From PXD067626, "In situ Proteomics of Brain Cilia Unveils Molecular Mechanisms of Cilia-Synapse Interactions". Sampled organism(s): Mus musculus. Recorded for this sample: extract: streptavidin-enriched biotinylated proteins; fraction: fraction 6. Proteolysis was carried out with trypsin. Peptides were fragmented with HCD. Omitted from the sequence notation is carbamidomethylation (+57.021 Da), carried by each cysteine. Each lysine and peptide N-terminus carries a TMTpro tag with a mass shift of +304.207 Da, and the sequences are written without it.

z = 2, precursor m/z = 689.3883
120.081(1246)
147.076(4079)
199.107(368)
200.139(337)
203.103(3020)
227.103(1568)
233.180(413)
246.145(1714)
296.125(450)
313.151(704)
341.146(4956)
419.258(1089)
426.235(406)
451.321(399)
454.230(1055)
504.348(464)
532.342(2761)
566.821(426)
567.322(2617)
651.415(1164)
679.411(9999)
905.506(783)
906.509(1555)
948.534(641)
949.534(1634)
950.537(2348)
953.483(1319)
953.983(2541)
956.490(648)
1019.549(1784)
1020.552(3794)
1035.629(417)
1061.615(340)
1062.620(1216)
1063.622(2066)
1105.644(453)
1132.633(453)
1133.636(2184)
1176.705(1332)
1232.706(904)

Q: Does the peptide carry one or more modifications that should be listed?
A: No, there is none to report.

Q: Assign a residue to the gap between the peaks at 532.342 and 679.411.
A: Observed difference: 147.069. Matching residue: phenylalanine (F). Residue mass: 147.068.

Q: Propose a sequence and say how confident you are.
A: NLFPENLVQ (confidence 0.99)

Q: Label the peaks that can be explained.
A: [(120.08, "immonium F"), (147.08, "y1"), (246.15, "y2"), (341.15, "int(PEN)"), (419.26, "b1"), (454.23, "int(PENL)"), (504.35, "a2"), (532.34, "b2"), (651.42, "a3"), (679.41, "b3"), (905.51, "b5"), (1019.55, "b6"), (1132.63, "b7")]

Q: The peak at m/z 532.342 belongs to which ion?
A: That peak, m/z 532.342, is b2: the first 2 residues (NL), charge 1+.